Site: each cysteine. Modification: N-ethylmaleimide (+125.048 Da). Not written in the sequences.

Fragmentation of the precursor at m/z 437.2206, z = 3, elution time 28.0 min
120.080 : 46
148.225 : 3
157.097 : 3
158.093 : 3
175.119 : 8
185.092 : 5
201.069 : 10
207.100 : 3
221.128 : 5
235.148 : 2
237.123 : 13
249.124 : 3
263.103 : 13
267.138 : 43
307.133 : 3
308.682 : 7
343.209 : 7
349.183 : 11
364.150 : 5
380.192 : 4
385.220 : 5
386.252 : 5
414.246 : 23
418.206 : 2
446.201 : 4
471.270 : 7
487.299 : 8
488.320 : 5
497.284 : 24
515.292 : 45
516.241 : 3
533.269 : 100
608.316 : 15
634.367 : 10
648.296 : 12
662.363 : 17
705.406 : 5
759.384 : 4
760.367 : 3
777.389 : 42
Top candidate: RSVATFDPSSSR [99%]
Calculated monoisotopic mass: 1308.6422 Da
Mass error: -1.7 ppm
Share of listed intensity explained: 85%
Bonds covered: 7 of 11
Observed mass: 1308.640 Da
Order taken from the database: R1-V3, P8-S9
Matched peaks: 175.12 = y(1)+; 349.18 = y(3)+; 533.27 = y(5)+; 267.14 = y(5)++; 648.30 = y(6)+; 343.21 = b(3)+; 414.25 = b(4)+; 515.29 = b(5)+; 662.36 = b(6)+; 777.39 = b(7)+; 158.09 = y(1)-NH3+; 418.21 = y(4)-H2O+; 516.24 = y(5)-NH3+; 497.28 = b(5)-H2O+; 759.38 = b(7)-H2O+; 760.37 = b(7)-NH3+; 380.19 = b(7)-H2O++; 386.25 = a(4)+; 487.30 = a(5)+; 634.37 = a(6)+; 157.10 = PS-CO internal; 185.09 = PS internal; 221.13 = TF-CO internal; 249.12 = TF internal; 263.10 = FD internal; 364.15 = TFD internal; 120.08 = immonium F

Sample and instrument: The study's record names Yarrowia lipolytica and Rhodotorula toruloides. Conditions of this sample: strain: IFO0880; material: cells; method: label-free data-dependent acquisition, Orbitrap Fusion Lumos. Enzyme: trypsin. Note that fragmentation was by HCD.